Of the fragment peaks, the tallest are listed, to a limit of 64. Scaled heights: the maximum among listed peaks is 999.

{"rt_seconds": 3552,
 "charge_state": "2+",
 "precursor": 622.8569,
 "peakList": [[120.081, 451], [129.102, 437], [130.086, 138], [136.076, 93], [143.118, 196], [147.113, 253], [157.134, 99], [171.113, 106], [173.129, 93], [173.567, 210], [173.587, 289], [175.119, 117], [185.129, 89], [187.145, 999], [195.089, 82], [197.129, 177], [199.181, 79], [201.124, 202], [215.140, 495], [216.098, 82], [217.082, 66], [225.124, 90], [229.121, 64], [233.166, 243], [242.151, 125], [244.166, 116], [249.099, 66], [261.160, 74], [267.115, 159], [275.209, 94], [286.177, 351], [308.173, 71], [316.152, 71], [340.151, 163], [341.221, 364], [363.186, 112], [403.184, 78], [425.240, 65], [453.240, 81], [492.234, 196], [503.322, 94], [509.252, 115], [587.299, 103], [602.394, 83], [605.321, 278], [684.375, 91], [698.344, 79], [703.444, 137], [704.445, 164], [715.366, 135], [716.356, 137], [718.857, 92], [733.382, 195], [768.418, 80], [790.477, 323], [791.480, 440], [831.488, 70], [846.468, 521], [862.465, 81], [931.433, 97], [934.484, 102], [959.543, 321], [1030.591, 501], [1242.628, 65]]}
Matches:
1) TLAILQIESEK (99%)
Chemical formula: C55H97N13O19 | Mass error: -2.5 ppm | Explained intensity: 49% | Protein match: NADH dehydrogenase [ubiquinone] 1 beta subcomplex subunit 5, mitochondrial (Ndufb5, Q9CQH3) | Residues whose order the peaks leave open: T1-L2, S9-E10
Annotation: [(129.102, "y1-H2O"), (130.086, "y1-NH3"), (147.113, "y1"), (157.134, "int LA-CO"), (185.129, "int LA"), (187.145, "a2"), (197.129, "b2-H2O"), (215.140, "b2"), (217.082, "int ES"), (242.151, "int LQ"), (286.177, "b3"), (363.186, "y3"), (492.234, "y4"), (587.299, "y5-H2O"), (605.321, "y5"), (715.366, "y6-H2O"), (716.356, "y6-NH3"), (733.382, "y6"), (846.468, "y7"), (959.543, "y8"), (1030.591, "y9")]

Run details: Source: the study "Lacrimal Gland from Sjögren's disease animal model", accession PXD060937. The sample was taken from Mus musculus. Sample conditions: material: lacrimal gland; strain: BALB/c; health: healthy control; time: 38 weeks of age; extract: urea lysate, S-Trap tryptic digest. Protein cleavage by trypsin. Which instrument and fragmentation? Orbitrap Fusion ETD and HCD.